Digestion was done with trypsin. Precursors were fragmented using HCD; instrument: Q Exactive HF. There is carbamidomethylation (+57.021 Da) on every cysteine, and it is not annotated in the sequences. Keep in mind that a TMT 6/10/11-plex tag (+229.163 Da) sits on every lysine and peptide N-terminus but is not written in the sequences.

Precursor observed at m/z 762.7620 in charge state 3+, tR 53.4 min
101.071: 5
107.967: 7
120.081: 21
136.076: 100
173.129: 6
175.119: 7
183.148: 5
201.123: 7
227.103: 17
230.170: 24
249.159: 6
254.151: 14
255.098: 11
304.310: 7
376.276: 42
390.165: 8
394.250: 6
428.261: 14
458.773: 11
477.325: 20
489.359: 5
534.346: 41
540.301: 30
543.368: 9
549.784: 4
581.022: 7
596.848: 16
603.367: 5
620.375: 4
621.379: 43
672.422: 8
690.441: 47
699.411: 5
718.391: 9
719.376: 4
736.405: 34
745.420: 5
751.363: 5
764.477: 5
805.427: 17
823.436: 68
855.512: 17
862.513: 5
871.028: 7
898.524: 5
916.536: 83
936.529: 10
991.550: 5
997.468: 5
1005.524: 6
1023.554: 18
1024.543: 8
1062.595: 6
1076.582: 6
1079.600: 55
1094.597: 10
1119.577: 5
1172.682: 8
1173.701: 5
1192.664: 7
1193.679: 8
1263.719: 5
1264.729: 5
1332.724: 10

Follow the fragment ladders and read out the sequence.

The precursor ion (m/z 762.7620, charge 3+) has a neutral mass of 2285.264 Da.

The y series goes from the C-terminus, and its starting value is water plus a proton (19.018):
y1 376.276: +357.258 = K(+229.16)
y2 477.325: +101.049 = T
y3 534.346: +57.021 = G
y4 621.379: +87.033 = S
y5 736.405: +115.026 = D
y6 823.436: +87.031 = S
y7 936.529: +113.093 = L/I
y8 1023.554: +87.025 = S
y9 1094.597: +71.043 = A
Interval from the last y ion to the full peptide (MH+): 1191.67 = a stretch of undetermined residues

b series | from N-terminus | start H+ (1.007):
b 543.368: +542.361 = a stretch of undetermined residues
b 690.441: +147.073 = F
b 916.536: +226.095 = possibly E + P
b 1079.600: +163.064 = Y
b 1263.719: +184.119 = possibly A + L/I

From b 1079.600, y 1094.597 and the neutral mass: 113.08 = L/I

Combined: [gap 542.361]F[gap 226.095]YLASLSDSGTK. These steps give only the mass of each gap. Leu and Ile weigh the same, so both are written L.

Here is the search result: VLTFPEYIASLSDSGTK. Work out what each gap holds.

542.361 = [TMT6plex]-VLT (calculated 542.363)
226.095 = PE (calculated 226.095)
Its calculated mass is 2285.256 Da, and the precursor gives 2285.264.

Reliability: firm
Peak assignments: 120.081 is immonium F, 136.076 is immonium Y, 173.129 is internal SL-28, 201.123 is internal SL, 227.103 is internal PE, 230.170 is tag ion, 376.276 is y1, 390.165 is internal PEY, 477.325 is y2, 534.346 is y3, 543.368 is b3, 603.367 is y4-18, 621.379 is y4, 690.441 is b4, 718.391 is y5-18, 719.376 is y5-17, 736.405 is y5, 805.427 is y6-18, 823.436 is y6, 898.524 is b6-18, 916.536 is b6, 936.529 is y7, 1023.554 is y8, 1076.582 is y9-18, 1079.600 is b7, 1094.597 is y9, 1263.719 is b9, 1264.729 is b9+i